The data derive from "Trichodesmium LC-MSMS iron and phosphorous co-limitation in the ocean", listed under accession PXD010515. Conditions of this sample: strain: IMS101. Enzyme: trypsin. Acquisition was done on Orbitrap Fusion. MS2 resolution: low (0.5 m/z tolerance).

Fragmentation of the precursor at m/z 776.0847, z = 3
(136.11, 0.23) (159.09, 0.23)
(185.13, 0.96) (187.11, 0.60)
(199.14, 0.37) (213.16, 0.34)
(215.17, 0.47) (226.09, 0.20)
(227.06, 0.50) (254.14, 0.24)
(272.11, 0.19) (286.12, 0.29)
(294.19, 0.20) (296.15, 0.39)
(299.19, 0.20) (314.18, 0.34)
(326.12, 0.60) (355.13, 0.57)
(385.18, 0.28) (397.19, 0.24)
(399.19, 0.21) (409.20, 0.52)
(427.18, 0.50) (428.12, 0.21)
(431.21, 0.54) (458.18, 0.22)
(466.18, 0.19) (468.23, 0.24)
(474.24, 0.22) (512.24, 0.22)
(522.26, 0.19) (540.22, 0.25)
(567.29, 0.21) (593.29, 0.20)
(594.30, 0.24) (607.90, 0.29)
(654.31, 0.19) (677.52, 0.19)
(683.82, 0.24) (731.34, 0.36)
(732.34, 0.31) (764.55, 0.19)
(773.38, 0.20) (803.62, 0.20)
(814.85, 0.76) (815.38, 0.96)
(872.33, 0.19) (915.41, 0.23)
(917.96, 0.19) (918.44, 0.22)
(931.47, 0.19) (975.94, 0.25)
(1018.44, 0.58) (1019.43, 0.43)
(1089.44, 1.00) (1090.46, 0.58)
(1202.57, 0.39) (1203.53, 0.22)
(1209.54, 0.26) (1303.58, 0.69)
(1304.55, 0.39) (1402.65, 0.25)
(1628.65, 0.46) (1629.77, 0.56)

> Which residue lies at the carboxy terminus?
Lysine [K].

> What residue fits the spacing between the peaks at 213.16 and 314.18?
It works out to 101.02, which fits threonine (T) (residue mass 101.05).

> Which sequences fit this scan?
VITIASIPEVTIASAEHYHFK
Estimated probability: 0.99

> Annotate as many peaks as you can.
136.11 -> immonium Y, 185.13 -> a_2, 213.16 -> b_2, 286.12 -> a_3, 294.19 -> y_2, 296.15 -> b_3-H2O, 314.18 -> b_3, 427.18 -> b_4, 431.21 -> y_3, 466.18 -> y_7^2+, 468.23 -> y_12^3+, 512.24 -> b_10^2+, 567.29 -> b_6-H2O, 593.29 -> y_10-NH3^2+ or y_10-H2O^2+, 594.30 -> y_4, 731.34 -> y_5, 815.38 -> y_14^2+, 915.41 -> y_16^2+, 931.47 -> y_7, 1018.44 -> y_8, 1019.43 -> y_8 M+1, 1089.44 -> y_9, 1090.46 -> y_9 M+1, 1202.57 -> y_10, 1203.53 -> y_10 M+1, 1303.58 -> y_11, 1304.55 -> y_11 M+1, 1402.65 -> y_12, 1628.65 -> y_14, 1629.77 -> y_14 M+1

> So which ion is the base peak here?
For m/z 1089.44, the assignment is y_9: the last 9 residues (ASAEHYHFK), charge 1+.

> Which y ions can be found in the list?
y2, y3, y4, y5, y7, y8, y9, y10, y11, y12, y14 and y16.